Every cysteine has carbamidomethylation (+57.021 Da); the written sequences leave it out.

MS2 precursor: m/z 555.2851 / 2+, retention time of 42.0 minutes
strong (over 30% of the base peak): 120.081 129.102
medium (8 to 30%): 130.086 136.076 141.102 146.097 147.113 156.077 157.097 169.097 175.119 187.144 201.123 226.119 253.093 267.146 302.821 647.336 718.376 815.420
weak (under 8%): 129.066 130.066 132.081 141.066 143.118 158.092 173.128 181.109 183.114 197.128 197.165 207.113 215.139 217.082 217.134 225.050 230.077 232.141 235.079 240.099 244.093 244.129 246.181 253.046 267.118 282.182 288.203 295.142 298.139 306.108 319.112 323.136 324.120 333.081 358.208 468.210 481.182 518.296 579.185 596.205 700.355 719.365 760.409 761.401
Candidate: FFPAEASGGVK, probability 99%
PTMs: none | Calculated mass: 1108.5553 Da | Matched intensity: 48% | Cleavages seen: 6 of 10 | From protein: 2-dehydro-3-deoxyphosphogluconate aldolase (eda_2, A0A1Z1SSH3) | Residues: 131-141 | Species: Proteus mirabilis | Neutral mass: 1108.556 Da | Order not shown by the fragments: A6-G9
Peaks accounted for: 147.113: y1, 246.181: y2, 518.296: y6, 647.336: y7, 718.376: y8, 815.420: y9, 295.142: b2, 129.102: y1-H2O, 130.086: y1-NH3, 700.355: y8-H2O, 267.146: a2, 298.139: internal-PAE, 120.081: Imm-F

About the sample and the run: Species in the dataset: Candida albicans and Proteus mirabilis HI4320. Sample conditions: strain: HI4320; medium: KBM cell culture medium; treatment: none (unconditioned medium); time: 5 h. Protease used: trypsin. Recorded on Q Exactive HF.